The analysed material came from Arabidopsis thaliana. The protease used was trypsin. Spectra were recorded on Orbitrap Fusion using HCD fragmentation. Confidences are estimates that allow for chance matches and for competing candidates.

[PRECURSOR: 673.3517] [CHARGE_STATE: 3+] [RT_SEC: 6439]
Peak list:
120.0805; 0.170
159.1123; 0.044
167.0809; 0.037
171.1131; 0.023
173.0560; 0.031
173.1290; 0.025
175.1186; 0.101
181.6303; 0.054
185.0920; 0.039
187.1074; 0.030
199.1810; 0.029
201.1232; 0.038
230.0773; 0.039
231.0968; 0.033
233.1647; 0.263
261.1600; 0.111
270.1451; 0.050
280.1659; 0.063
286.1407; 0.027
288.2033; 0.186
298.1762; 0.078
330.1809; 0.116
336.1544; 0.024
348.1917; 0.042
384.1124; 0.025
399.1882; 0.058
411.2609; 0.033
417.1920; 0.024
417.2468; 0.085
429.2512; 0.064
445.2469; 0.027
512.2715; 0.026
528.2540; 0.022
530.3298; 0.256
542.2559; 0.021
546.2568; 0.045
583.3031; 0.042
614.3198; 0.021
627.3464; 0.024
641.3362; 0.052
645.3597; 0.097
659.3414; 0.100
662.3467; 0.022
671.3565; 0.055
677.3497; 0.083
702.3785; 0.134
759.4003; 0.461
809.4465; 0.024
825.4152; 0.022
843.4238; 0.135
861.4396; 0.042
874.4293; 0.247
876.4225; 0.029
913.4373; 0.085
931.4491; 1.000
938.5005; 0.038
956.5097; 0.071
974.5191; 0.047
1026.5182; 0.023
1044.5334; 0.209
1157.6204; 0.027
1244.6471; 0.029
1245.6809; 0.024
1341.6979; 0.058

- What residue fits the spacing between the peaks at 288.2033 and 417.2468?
  The spacing comes out at 129.0435. That corresponds to glutamate (E), residue mass 129.0426.

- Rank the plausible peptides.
  FLSVTEPSLLGDGGDLEIR 0.99

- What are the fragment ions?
  175.1186 y1 +R, 288.2033 y2 +I, 417.2468 y3 +E, 530.3298 y4 +L, 645.3597 y5 +D, 702.3785 y6 +G, 759.4003 y7 +G, 874.4293 y8 +D, 931.4491 y9 +G, 1044.5334 y10 +L, 1157.6204 y11 +L, 1244.6471 y12 +S, 1341.6979 y13 +P, 671.3565 y13^2, 261.1600 b2 +FL, 348.1917 b3 +S, 677.3497 b6 +VTE, 861.4396 b8 +PS, 974.5191 b9 +L, 627.3464 y5-H2O, 913.4373 y9-H2O, 1026.5182 y10-H2O, 614.3198 y12-NH3^2, 662.3467 y13-H2O^2, 330.1809 b3-H2O, 429.2512 b4-H2O, 659.3414 b6-H2O, 843.4238 b8-H2O, 956.5097 b9-H2O, 233.1647 a2, 159.1123 int SV-CO, 167.0809 int PS-H2O, 171.1131 int LG, 173.0560 int GD, 173.1290 int LS-CO, 185.0920 int PS, 187.1074 int SV, 201.1232 int LS, 230.0773 int GDG, 231.0968 int TE, 280.1659 int PSL-H2O, 286.1407 int LGD, 298.1762 int PSL, 411.2609 int PSLL, 120.0805 imm(F)

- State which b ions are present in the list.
  b2, b3, b6, b8 and b9.

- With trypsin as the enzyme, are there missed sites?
  None were missed.

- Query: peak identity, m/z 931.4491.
  The ion y9 accounts for m/z 931.4491: the last 9 residues (GDGGDLEIR), charge 1+.